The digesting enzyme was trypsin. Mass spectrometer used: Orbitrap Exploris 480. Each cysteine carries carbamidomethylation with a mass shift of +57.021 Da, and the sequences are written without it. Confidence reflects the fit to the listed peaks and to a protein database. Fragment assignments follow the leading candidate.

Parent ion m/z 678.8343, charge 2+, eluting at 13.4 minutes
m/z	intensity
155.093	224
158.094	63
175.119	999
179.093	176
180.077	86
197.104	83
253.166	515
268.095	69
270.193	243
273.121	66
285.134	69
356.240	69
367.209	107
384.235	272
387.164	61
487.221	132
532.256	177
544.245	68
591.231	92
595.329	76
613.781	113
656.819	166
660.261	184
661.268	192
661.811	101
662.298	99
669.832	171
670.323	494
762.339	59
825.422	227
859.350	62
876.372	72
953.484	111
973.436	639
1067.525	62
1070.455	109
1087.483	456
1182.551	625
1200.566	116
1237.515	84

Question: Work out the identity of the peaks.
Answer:
- 175.119: y1
- 762.339: y6
- 973.436: y8
- 487.221: y8^2
- 1087.483: y9
- 544.245: y9^2
- 270.193: b2
- 384.235: b3
- 595.329: b5
- 825.422: b7
- 953.484: b8
- 1067.525: b9
- 1182.551: b10
- 158.094: y1-NH3
- 273.121: y2-NH3
- 387.164: y3-NH3
- 859.350: y7-NH3
- 1070.455: y9-NH3
- 613.781: y10-NH3^2
- 253.166: b2-NH3
- 367.209: b3-NH3
- 356.240: a3
- 669.832: prec-H2O^2
- 670.323: prec-NH3^2

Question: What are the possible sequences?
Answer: LRNPNTEQNDR
Match probability: 0.99
Competing matches: nothing close

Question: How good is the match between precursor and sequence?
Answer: Error -0.1 ppm vs. calculated m/z 678.8344.

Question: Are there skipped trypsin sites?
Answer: n = 1; after R2.

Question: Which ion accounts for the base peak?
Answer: m/z 175.119 is due to y1, that is, the last residue (R), charge 1+.